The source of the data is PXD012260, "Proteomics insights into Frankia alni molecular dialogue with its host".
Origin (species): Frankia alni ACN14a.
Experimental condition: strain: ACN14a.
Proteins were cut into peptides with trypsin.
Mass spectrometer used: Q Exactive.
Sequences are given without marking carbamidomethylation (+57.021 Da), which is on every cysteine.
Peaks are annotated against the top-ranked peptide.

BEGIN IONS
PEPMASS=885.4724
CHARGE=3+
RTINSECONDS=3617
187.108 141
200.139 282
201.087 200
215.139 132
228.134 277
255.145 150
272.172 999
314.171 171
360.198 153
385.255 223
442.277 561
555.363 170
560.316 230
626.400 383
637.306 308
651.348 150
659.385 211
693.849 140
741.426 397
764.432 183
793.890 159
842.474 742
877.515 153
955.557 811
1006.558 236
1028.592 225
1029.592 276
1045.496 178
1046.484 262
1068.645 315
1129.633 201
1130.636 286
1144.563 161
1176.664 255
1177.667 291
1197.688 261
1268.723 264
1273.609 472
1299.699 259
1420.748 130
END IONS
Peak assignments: 272.17 = y2 | 385.26 = y3 | 442.28 = y4 | 555.36 = y5 | 626.40 = y6 | 741.43 = y7 | 842.47 = y8 | 955.56 = y9 | 1068.65 = y10 | 1197.69 = y11 | 1268.72 = y12 | 228.13 = b2 | 1045.50 = b10 | 1144.56 = b11 | 1273.61 = b12 | 637.31 = b12++ | 693.85 = b13++ | 793.89 = b15++ | 255.15 = y2-NH3 | 200.14 = a2 | 201.09 = internal AE | 215.14 = internal IT | 314.17 = internal EIA
Call: NLSGKPEGFDVEIAEIITDALGIPR
Estimated confidence: 0.99
Chemical formula: C118H192N30O39; Monoisotopic mass: 2653.3963 Da; Error: -0.3 ppm; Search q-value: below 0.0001; Source protein: Glutamate binding protein of ABC transporter system (FRAAL5714, Q0RDX0); Residues: 108-132; Order not fixed by the main ion series: N1-L2, S3-D10, P24-R25